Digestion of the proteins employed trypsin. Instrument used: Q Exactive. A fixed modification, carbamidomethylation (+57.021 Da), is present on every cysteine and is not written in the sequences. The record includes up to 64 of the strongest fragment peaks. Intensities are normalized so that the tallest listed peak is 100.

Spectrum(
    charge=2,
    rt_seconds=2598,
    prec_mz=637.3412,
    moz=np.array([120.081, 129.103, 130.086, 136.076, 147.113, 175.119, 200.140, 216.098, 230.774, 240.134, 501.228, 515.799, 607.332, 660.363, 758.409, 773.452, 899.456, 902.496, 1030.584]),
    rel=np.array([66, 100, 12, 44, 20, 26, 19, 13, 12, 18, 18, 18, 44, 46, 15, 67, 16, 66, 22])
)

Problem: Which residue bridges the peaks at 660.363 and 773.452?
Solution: The spacing of 113.089 matches leucine or isoleucine (L/I), whose residue mass is 113.084.

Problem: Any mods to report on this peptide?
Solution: The answer is no.

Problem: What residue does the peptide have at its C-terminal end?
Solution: The residue is arginine (R).

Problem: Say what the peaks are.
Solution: y1 +R = 175.119; y6 = 660.363; y7 +I = 773.452; y8 +E = 902.496; y9 +K = 1030.584; y9²⁺ = 515.799; b4 = 501.228; b8 = 899.456; a2 = 216.098

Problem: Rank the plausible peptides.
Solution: NEKEIGEVLSR
Reliability: 0.99

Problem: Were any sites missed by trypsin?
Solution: Missed cleavage count: 1; located after K3.

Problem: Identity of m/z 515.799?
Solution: The ion observed at m/z 515.799 is y9²⁺. It represents the last 9 residues (KEIGEVLSR), charge 2+.

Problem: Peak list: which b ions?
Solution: b4 and b8.

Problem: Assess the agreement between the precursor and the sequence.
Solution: The theoretical m/z is 637.3410, which gives an error of +0.4 ppm.